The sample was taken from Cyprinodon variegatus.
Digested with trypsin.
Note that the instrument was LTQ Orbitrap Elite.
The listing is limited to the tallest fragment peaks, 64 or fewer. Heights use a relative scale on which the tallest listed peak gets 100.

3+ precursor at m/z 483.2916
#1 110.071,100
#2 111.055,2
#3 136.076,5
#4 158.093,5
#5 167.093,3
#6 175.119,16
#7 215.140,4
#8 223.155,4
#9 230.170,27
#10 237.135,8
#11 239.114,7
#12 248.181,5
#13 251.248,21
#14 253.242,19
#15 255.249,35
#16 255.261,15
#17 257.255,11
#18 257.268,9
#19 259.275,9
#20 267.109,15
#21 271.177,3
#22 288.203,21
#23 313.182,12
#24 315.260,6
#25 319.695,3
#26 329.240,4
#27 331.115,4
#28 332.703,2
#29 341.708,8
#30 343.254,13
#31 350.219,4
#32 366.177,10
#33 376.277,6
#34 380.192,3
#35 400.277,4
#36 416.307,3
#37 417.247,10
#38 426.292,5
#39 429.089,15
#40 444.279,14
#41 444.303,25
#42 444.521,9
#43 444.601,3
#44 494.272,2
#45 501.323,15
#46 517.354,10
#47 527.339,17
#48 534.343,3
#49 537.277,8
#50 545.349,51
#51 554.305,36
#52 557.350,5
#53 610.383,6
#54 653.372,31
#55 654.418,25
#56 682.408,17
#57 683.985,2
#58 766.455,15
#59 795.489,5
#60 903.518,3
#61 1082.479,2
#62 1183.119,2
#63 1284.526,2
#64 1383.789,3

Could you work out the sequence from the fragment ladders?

The precursor's neutral mass is 1446.853 Da, given m/z 483.2916 and charge 3+.

Reading from the C-terminal end, the y series starts at water plus a proton (19.018):
y1 175.119: +156.101 = R
y2 288.203: +113.084 = L/I
y3 417.247: +129.044 = E
y4 554.305: +137.058 = H
y5 653.372: +99.067 = V
y6 766.455: +113.083 = L/I
y7 903.518: +137.063 = H
From: last y ion; to: whole peptide (MH+); difference: 544.34 = a stretch of undetermined residues

Here is the b series, read from the N-terminus and starting from a proton (1.007):
b1 343.254: +342.247 = L/I with the terminal +229.16
b2 444.303: +101.049 = T
b3 545.349: +101.046 = T
b4 682.408: +137.059 = H
b5 795.489: +113.081 = L/I

The sequence assigned to this spectrum is (tmt)-ITTHLVHELR, and its computed mass is 1446.851 Da. The steps do not tell L from I, so the letters chosen there are not shown by the ladders.

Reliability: very strong, 99%
Peaks accounted for:
  175.12 y1
  288.20 y2
  417.25 y3
  554.31 y4
  653.37 y5
  766.46 y6
  903.52 y7
  343.25 b1
  444.30 b2
  545.35 b3
  682.41 b4
  341.71 b4(2+)
  795.49 b5
  158.09 y1-17
  271.18 y2-17
  537.28 y4-17
  494.27 y8-17(2+)
  426.29 b2-18
  527.34 b3-18
  332.70 b4-18(2+)
  315.26 a1
  416.31 a2
  517.35 a3
  654.42 a4
  237.14 int. VH
  239.11 int. TH
  267.11 int. HE
  350.22 int. HLV
  366.18 int. VHE
  380.19 int. HEL
  110.07 imm. H
  230.17 tag ion